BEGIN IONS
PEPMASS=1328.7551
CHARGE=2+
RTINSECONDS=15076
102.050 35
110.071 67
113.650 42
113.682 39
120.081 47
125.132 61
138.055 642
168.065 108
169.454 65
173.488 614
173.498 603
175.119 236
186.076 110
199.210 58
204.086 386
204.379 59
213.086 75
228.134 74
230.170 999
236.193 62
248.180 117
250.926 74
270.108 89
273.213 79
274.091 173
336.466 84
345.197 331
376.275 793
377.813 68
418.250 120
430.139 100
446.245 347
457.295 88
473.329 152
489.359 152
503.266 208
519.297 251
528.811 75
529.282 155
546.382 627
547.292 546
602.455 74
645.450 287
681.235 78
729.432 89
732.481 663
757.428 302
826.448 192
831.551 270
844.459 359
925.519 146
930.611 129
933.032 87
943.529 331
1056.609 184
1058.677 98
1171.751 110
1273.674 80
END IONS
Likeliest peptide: (+229.16)-DTTPLSVLC(+57.02)GPDIQVVSVGIK(+229.16) (prob. 99%)
Modifications: a TMT 6/10/11-plex tag on the N-terminus, carbamidomethylation on C9 and a TMT 6/10/11-plex tag on K21
Chemical formula: C112[13C]8H204N26[15N]2O36S
Calculated monoisotopic mass: 2655.4923 Da
Mass error: +1.3 ppm
Bonds covered: 17 of 20
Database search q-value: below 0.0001
Order not fixed by the main ion series: P4-L5, C9-G10, P11-D12
Ions assigned:
* 230.170 = cleaved tag
* 376.275 = y1
* 732.481 = y5
* 546.382 = y3
* 547.292 = b3
* 844.459 = b6
* 446.245 = b2
* 943.529 = b7
* 345.197 = b1
* 757.428 = b5
* 645.450 = y4
* 831.551 = y6
* 519.297 = a3
* 826.448 = b6-H2O
* 1056.609 = b8
* 529.282 = b3-H2O
* 489.359 = y2
* 925.519 = b7-H2O
* 930.611 = y7
* 418.250 = a2
* 1171.751 = y9
* 430.139 = int(C(+57.02)GPD)
* 1058.677 = y8
* 729.432 = a5
* 270.108 = int(GPD)
* 1273.674 = b10
* 213.086 = int(PD)
* 228.134 = int(QV)

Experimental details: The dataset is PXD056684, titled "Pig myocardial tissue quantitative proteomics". Sample origin: Sus scrofa domesticus. Sample conditions: strain: Large White; material: myocardial tissue. The protease here was trypsin. Fragment spectra were generated by HCD and measured on Orbitrap Fusion.